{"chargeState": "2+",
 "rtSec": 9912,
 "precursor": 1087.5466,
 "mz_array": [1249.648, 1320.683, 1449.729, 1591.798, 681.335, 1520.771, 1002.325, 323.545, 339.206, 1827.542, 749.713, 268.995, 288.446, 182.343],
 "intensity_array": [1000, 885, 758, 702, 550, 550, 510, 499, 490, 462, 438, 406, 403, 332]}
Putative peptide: EWAPVAAEAGAIVIDNSSAFR - 90%
Molecular formula: C97H148N26O31
From protein: Aspartate-semialdehyde dehydrogenase (asd, Q8KB62)
Position in protein: 83-103
Taxon: Chlorobaculum tepidum
Labelled peaks:
y6: 681.335
y12: 1249.648
y13: 1320.683
y14: 1449.729
y15: 1520.771
y16: 1591.798

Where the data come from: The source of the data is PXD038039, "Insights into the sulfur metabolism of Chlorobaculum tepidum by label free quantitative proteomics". organism=Chlorobaculum tepidum TLS. Recorded for this sample: material: whole cell lysate; time: 40 hours post incubation. enzyme=trypsin. Tandem mass spectra were obtained by HCD.